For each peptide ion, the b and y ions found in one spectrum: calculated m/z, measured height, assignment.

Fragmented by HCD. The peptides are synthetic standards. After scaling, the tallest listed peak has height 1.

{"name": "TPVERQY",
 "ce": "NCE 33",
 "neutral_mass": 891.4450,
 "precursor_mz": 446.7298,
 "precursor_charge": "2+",
 "mz_array": [182.08,199.11,298.18,310.14,347.68,356.19,396.21,466.24,583.32,595.28,694.35,791.40],
 "intensity_array": [0.08,0.11,0.02,0.01,0.02,0.01,0.72,0.12,0.02,0.77,1.00,0.34],
 "label": ["y1","b2","b3","y2","y5++","b6++","y6++","y3","b5","y4","y5","y6"]}

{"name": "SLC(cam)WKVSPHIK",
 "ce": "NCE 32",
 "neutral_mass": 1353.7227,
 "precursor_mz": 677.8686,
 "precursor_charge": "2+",
 "mz_array": [147.11,201.12,260.20,361.15,397.26,494.31,497.80,547.23,548.27,577.81,581.34,604.82,634.35,680.41,774.40,808.50,861.43,958.48,994.58,1095.54,1154.61],
 "intensity_array": [0.44,0.30,0.43,0.73,0.29,0.70,0.06,0.05,1.00,0.84,0.55,0.15,0.16,0.87,0.28,0.83,0.29,0.13,0.70,0.26,0.39],
 "label": ["y1","b2","y2","b3","y3","y4","y8++","b4","b9++","y9++","y5","b10++","y10++","y6","b6","y7","b7","b8","y8","b9","y9"]}

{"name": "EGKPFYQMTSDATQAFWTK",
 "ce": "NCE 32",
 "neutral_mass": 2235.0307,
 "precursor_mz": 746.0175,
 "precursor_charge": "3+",
 "mz_array": [147.11,187.07,248.16,315.17,425.71,434.24,491.23,559.29,581.31,652.35,722.35,780.40,850.41,881.45,952.49,981.45,1067.52,1082.50,1154.55,1255.60,1284.56,1355.59,1386.64],
 "intensity_array": [0.44,0.10,0.78,0.12,0.05,0.91,0.05,0.16,0.76,1.00,0.31,0.65,0.53,0.76,0.55,0.24,0.47,0.06,0.68,0.39,0.06,0.05,0.14],
 "label": ["y1","b2","y2","b3","b7++","y3","b8++","b5","y4","y5","b6","y6","b7","y7","y8","b8","y9","b9","y10","y11","b11","b12","y12"]}

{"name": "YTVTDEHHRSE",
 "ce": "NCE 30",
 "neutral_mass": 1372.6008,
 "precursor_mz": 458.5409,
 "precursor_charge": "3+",
 "mz_array": [264.63,265.12,333.16,391.19,397.68,455.19,505.72,528.25,555.25,605.78,665.31,794.35,909.38,1010.43],
 "intensity_array": [0.02,0.15,0.17,0.15,0.18,0.19,0.87,0.34,1.00,0.74,0.18,0.08,0.12,0.18],
 "label": ["y4++","b2","y5++","y3","y6++","y7++","y8++","y4","y9++","y10++","y5","y6","y7","y8"]}

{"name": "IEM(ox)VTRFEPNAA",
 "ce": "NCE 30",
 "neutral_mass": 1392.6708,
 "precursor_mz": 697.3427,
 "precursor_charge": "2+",
 "mz_array": [161.09,243.13,275.14,372.19,390.17,511.75,560.28,590.29,617.30,652.82,746.39,804.40,893.45,905.45,1004.52,1022.50,1151.55,1233.59,1280.59],
 "intensity_array": [0.15,0.36,0.08,0.67,0.24,0.13,0.12,0.07,0.14,0.15,0.11,0.07,0.12,0.23,0.24,1.00,0.21,0.08,0.05],
 "label": ["y2","b2","y3","y4","b3","b8++","b9++","b5","b10++","b11++","b6","y7","b7","y8","y9","b8","y10","b10","y11"]}

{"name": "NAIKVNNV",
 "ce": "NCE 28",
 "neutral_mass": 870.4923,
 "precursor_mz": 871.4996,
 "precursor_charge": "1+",
 "mz_array": [186.09,299.17,427.27,526.33,573.34,640.38,686.42,754.42],
 "intensity_array": [0.26,0.76,0.17,1.00,0.65,0.31,0.20,0.14],
 "label": ["b2","b3","b4","b5","y5","b6","y6","b7"]}

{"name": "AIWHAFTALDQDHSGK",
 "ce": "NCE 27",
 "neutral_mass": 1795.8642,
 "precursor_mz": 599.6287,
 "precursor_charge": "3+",
 "mz_array": [147.11,185.13,204.13,214.62,272.13,291.17,336.16,371.21,393.67,414.21,428.23,449.73,450.21,485.73,506.27,508.27,536.26,543.25,563.79,579.30,609.79,645.31,671.31,713.84,726.37,753.86,786.34,797.38,806.88,825.89,827.42,898.46,899.42,970.46,1011.54,1071.51,1126.57,1218.57,1289.61],
 "intensity_array": [0.07,0.30,0.09,0.05,0.02,0.18,0.15,0.05,0.28,0.10,0.20,0.08,0.35,0.16,0.03,0.17,0.12,0.23,0.06,0.20,0.15,0.39,0.33,0.75,0.18,0.05,1.00,0.06,0.81,0.05,0.25,0.47,0.57,0.14,0.08,0.08,0.07,0.08,0.07],
 "label": ["y1","b2","y2","y4++","y5++","y3","y6++","b3","y7++","b7++","y4","b8++","y8++","y9++","b9++","b4","y10++","y5","b10++","b5","y11++","y12++","y6","y13++","b6","b13++","y7","b14++","y14++","b15++","b7","b8","y8","y9","b9","y10","b10","y11","y12"]}

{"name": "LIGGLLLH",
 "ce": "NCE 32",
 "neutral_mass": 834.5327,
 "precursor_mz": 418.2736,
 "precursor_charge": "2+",
 "mz_array": [156.08,227.18,269.16,284.20,341.22,382.24,454.30,495.33,552.35,567.39,609.37,722.46],
 "intensity_array": [1.00,0.19,0.56,0.04,0.52,0.11,0.21,0.02,0.05,0.02,0.75,0.11],
 "label": ["y1","b2","y2","b3","b4","y3","b5","y4","y5","b6","y6","y7"]}

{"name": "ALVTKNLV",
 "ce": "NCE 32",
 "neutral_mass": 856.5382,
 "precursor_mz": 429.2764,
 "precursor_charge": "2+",
 "mz_array": [118.09,185.13,231.17,284.20,337.22,345.21,385.24,473.31,513.34,574.36,627.38,673.42,740.47,786.51],
 "intensity_array": [0.22,1.00,0.04,0.07,0.03,0.08,0.05,0.42,0.03,0.76,0.17,0.54,0.05,0.02],
 "label": ["y1","b2","y2","b3","y6++","y3","b4","y4","b5","y5","b6","y6","b7","y7"]}

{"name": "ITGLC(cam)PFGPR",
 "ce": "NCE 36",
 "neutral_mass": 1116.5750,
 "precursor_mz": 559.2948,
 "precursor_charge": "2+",
 "mz_array": [175.12,215.14,272.16,287.16,329.19,367.18,385.24,476.26,573.31,733.35,846.43,903.45,1004.50],
 "intensity_array": [0.03,0.20,0.17,0.05,0.11,0.10,0.02,0.08,1.00,0.68,0.11,0.98,0.46],
 "label": ["y1","b2","b3","y5++","y3","y6++","b4","y4","y5","y6","y7","y8","y9"]}

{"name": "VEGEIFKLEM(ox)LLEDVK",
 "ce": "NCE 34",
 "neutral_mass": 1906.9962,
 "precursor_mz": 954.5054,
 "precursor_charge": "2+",
 "mz_array": [147.11,229.12,246.18,286.14,361.21,415.18,490.25,528.27,596.80,603.33,617.34,653.34,675.33,690.88,716.42,747.42,803.43,831.92,840.45,863.45,904.97,916.51,992.50,1045.56,1105.58,1192.59,1233.68,1305.68,1380.74,1418.76,1493.83,1662.83,1679.89],
 "intensity_array": [0.55,0.74,1.00,0.42,0.41,0.85,0.35,0.24,0.12,0.25,0.07,0.07,0.14,0.12,0.16,0.07,0.10,0.03,0.15,0.14,0.06,0.27,0.23,0.18,0.32,0.09,0.18,0.08,0.22,0.02,0.05,0.09,0.04],
 "label": ["y1","b2","y2","b3","y3","b4","y4","b5","b10++","y5","y10++","b11++","b6","y11++","y6","y12++","b7","b14++","y14++","y7","y15++","b8","y8","b9","y9","b10","y10","b11","y11","b12","y12","b14","y14"]}